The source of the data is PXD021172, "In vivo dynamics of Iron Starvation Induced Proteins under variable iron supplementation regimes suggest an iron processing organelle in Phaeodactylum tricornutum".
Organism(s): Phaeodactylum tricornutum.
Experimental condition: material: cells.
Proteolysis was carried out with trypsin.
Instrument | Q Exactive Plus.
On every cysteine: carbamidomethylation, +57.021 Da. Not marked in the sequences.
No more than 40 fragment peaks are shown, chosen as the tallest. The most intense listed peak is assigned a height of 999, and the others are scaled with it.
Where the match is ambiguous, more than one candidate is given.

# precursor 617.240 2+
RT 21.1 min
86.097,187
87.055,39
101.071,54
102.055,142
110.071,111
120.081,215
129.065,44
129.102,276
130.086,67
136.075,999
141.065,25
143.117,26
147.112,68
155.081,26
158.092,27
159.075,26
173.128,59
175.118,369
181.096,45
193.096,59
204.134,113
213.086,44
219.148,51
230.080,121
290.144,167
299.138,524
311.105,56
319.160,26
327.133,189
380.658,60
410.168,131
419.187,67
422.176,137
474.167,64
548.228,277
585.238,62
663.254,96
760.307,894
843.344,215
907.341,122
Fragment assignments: 102.055 [immonium E] | 136.075 [immonium Y] | 158.092 [y1-NH3] | 175.118 [y1] | 213.086 [PD internal] | 290.144 [y2] | 299.138 [a2] | 311.105 [YM[Oxidation] internal] | 327.133 [b2] | 380.658 [y6^2] | 410.168 [b3-CH4SO] | 419.187 [y3] | 474.167 [b3] | 548.228 [y4] | 585.238 [p-CH4SO^2] | 663.254 [y5] | 760.307 [y6] | 843.344 [y7-CH4SO] | 907.341 [y7]
Proposed peptide: YYM[Oxidation]PDEEDR
Reliability: very high
Formula: C52H72N12O21S
Share of listed intensity explained: 72%
Bond coverage: 7 of 8
Organism: Phaeodactylum tricornutum